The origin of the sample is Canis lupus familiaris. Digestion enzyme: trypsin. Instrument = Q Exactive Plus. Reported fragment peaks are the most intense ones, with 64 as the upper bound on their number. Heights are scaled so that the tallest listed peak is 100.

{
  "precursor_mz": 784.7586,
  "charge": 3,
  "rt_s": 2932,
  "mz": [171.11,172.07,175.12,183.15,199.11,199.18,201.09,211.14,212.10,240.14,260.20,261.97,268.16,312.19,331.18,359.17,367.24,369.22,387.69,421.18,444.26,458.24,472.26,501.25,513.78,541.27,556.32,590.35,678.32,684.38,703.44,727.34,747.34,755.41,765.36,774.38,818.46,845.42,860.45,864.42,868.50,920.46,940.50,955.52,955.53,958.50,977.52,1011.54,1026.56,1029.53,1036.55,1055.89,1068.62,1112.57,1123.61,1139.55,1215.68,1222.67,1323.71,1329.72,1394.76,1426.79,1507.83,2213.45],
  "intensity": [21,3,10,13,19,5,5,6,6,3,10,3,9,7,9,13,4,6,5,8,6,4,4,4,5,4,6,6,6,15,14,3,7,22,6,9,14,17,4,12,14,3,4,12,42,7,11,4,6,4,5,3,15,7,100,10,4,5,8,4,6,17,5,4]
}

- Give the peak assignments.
    260.20 y2 +IK
  590.35 y6
  703.44 y7 +L
  818.46 y8 +D
  955.52 y9 +H
  1026.56 y10 +A
  513.78 y10++
  1123.61 y11 +P
  1222.67 y12 +V
  1323.71 y13 +T
  1394.76 y14 +A
  1507.83 y15 +L
  199.11 b2 +TP
  312.19 b3 +I
  369.22 b4 +G
  774.38 b8
  845.42 b9 +A
  958.50 b10 +L
  1029.53 b11 +A
  940.50 b10-H2O
  1011.54 b11-H2O
  1112.57 b12-H2O
  171.11 a2
  172.07 internal-NG
  183.15 internal-PI-CO
  211.14 internal-PI
  268.16 internal-PIG
  421.18 internal-PAHD

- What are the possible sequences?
  #1 TPIGSFNGALATVPAHDLGSSVIK (0.99)
Further peaks fit a co-eluting peptide: AAPGGFLSLAGAGAGPVR (2+), giving y1 175.12, b3 240.14, b6 501.25, y6 556.32, y9 755.41, y10 868.50, y11 955.53, y12 1068.62, y13 1215.68, y15 1329.72, y16 1426.79